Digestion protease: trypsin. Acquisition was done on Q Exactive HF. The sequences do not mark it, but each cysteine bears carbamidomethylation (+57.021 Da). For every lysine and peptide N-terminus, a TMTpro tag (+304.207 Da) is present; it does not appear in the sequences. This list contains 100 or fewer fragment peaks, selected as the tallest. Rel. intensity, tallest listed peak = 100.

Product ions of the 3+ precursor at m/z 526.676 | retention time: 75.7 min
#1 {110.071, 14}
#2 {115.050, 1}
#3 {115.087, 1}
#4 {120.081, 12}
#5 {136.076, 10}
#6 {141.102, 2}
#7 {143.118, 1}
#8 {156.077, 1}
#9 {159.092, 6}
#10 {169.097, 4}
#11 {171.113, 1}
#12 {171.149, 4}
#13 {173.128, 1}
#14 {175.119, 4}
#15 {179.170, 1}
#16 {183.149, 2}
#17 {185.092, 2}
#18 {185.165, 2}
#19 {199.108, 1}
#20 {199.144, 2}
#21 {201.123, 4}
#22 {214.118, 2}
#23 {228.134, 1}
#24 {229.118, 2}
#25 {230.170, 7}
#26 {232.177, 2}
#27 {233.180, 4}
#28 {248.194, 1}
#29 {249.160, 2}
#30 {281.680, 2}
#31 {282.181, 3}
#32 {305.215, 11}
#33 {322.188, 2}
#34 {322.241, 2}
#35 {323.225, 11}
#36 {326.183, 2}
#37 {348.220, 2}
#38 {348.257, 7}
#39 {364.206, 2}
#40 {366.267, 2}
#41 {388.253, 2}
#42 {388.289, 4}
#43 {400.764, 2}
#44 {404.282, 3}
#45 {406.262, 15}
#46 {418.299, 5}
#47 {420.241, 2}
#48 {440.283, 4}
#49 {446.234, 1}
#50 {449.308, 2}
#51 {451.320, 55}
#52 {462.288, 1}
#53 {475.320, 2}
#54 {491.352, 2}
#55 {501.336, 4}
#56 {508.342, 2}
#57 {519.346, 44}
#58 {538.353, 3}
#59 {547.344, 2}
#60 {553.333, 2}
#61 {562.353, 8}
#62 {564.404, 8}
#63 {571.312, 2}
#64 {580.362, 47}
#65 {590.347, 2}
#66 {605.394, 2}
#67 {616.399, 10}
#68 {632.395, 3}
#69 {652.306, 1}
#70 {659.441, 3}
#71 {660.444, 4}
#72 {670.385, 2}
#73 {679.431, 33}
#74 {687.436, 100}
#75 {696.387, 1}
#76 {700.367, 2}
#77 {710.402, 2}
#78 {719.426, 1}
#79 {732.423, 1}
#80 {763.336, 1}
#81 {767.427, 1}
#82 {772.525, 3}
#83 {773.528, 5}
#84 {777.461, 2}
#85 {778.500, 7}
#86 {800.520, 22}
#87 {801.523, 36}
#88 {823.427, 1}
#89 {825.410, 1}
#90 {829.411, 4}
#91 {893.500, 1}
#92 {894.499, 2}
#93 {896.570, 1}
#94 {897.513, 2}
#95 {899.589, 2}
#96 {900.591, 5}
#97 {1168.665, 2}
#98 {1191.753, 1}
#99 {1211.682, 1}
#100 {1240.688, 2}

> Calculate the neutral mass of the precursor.
1577.006 Da. Working: subtract the proton mass 1.00728 from the m/z, then multiply by 3.

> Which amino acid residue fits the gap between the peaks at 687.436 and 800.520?
Spacing 113.084 -> leucine or isoleucine (L/I), residue mass 113.084.

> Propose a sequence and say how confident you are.
TIPALVVEK
Probability: 0.99
Could also be: none in contention

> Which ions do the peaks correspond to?
- 687.436: b4
- 451.320: y1
- 580.362: y2
- 519.346: b2
- 679.431: y3
- 800.520: b5
- 406.262: b1
- 305.215: tag ion
- 616.399: b3
- 562.353: y2-H2O
- 778.500: y4
- 169.097: int. PA
- 501.336: b2-H2O
- 201.123: int. VE-CO
- 171.149: int. VV-CO
- 659.441: a4
- 772.525: a5
- 282.181: int. IPA
- 491.352: a2
- 229.118: int. VE
- 899.589: b6
- 199.144: int. VV
- 281.680: y2-H2O(2+)
- 141.102: int. PA-CO

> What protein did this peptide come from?
Cytoplasmic dynein 1 light intermediate chain 2 (Dync1li2, Q62698), residues 297 to 305 (other genes whose proteins hold it: 4).

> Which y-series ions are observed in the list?
y1, y2, y3 and y4.

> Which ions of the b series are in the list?
b1, b2, b3, b4, b5 and b6.